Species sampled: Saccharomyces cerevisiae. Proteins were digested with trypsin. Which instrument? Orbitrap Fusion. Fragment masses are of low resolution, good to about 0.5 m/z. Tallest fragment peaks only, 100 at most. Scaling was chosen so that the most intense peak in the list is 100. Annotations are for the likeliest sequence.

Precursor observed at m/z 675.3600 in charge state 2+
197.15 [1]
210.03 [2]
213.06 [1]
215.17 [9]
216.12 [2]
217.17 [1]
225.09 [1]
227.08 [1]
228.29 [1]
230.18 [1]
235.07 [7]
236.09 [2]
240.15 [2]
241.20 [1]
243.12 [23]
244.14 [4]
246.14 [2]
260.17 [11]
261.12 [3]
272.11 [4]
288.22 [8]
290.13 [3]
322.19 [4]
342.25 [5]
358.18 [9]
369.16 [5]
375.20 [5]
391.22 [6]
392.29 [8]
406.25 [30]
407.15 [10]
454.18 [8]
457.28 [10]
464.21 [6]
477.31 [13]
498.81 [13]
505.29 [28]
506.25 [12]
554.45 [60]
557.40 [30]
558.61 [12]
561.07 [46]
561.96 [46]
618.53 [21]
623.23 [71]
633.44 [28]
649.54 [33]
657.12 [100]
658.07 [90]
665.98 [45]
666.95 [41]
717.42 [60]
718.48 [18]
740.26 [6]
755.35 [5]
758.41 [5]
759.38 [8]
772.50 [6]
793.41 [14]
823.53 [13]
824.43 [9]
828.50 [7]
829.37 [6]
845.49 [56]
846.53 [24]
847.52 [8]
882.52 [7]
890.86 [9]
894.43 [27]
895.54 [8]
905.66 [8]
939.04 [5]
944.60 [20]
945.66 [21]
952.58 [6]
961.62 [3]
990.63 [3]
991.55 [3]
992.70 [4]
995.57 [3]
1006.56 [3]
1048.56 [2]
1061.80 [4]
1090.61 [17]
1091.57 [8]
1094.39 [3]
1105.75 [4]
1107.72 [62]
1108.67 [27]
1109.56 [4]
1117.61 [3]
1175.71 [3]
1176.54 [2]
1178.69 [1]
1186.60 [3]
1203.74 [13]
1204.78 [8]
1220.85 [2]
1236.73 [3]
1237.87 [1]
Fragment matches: y2 = 260.17, y5 = 557.40, y6 = 717.42, y7 = 845.49, y8 = 944.60, y9 = 1107.72, y9 2+ = 554.45, y10 = 1236.73, b2 = 243.12, b3 = 406.25, b4 = 505.29, b5 = 633.44, b6 = 793.41, b10 = 1203.74, y3-NH3 = 342.25, y7-NH3 = 828.50, b10-NH3 = 1186.60, a2 = 215.17, a4 = 477.31, a10 = 1175.71, b9 or y9-NH3 = 1090.61, parent-H2O 2+ = 665.98, b3 isotope = 407.15, b4 isotope = 506.25, y6 isotope = 718.48, y7 isotope = 846.53, y9 isotope = 1108.67, b10 isotope = 1204.78, y10 isotope = 1237.87
ID: IEYVQC(cam)PTVIK (0.99)
Mods: carbamidomethylation on C6 | Formula: C61H100N14O18S | Calculated mass: 1348.7061 Da | Error: -0.5 ppm | Explained intensity: 45% | Bonds covered: 8 of 10 | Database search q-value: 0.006 | From protein: Actin-like protein ARP9 (ARP9, Q05123) | Observed mass: 1348.705 Da | Specificity: one end was not made by the enzyme